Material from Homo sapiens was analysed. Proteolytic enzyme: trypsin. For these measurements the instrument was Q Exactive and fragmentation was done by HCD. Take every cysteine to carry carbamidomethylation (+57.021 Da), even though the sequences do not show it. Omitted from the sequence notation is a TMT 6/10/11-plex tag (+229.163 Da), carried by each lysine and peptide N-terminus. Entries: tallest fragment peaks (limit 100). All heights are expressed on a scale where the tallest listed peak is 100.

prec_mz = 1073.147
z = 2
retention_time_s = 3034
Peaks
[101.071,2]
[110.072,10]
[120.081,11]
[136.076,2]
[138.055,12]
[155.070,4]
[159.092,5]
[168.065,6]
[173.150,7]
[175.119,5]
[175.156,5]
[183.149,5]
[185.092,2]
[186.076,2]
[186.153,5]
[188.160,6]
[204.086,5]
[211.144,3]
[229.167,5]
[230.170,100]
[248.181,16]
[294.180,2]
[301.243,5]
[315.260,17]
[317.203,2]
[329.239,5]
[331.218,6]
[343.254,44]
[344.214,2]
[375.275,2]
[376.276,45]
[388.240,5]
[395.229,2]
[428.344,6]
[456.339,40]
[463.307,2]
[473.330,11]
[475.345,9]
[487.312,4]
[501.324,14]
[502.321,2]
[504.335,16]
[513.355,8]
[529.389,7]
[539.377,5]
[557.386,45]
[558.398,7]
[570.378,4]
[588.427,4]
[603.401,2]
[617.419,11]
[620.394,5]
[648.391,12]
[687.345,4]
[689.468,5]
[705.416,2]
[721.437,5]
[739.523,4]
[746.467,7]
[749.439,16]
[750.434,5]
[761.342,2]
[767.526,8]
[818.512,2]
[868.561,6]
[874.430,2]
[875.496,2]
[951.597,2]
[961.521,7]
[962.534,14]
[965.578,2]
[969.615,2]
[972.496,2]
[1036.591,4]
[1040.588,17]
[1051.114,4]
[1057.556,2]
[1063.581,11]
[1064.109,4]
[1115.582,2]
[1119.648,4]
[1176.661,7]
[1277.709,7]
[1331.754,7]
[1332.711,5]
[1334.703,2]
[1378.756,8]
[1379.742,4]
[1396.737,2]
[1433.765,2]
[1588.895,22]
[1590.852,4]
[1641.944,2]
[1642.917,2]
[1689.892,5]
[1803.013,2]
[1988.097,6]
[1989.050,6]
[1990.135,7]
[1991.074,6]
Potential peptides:
1) LLTPITTLTSEQ[Deamidated]IQK	99%
Modifications: deamidation on Q12
Formula: C91[13C]8H171N19[15N]2O30
Share of listed intensity explained: 56%
Cleavages seen: 13 of 14
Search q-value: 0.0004
Matched peaks: 101.07 is Imm-Q; 183.15 is PI-CO internal; 211.14 is PI internal; 230.17 is intact tag; 315.26 is a1; 343.25 is b1; 376.28 is y1; 428.34 is a2; 456.34 is b2; 487.31 is y2-NH3; 504.34 is y2; 529.39 is a3; 539.38 is b3-H2O; 557.39 is b3; 617.42 is y3; 739.52 is a5; 746.47 is y4; 767.53 is b5; 868.56 is b6; 875.50 is y5; 951.60 is b7-H2O; 962.53 is y6; 969.62 is b7; 1063.58 is y7; 1176.66 is y8; 1277.71 is y9; 1378.76 is y10; 1588.90 is y12; 1641.94 is b13; 1803.01 is y14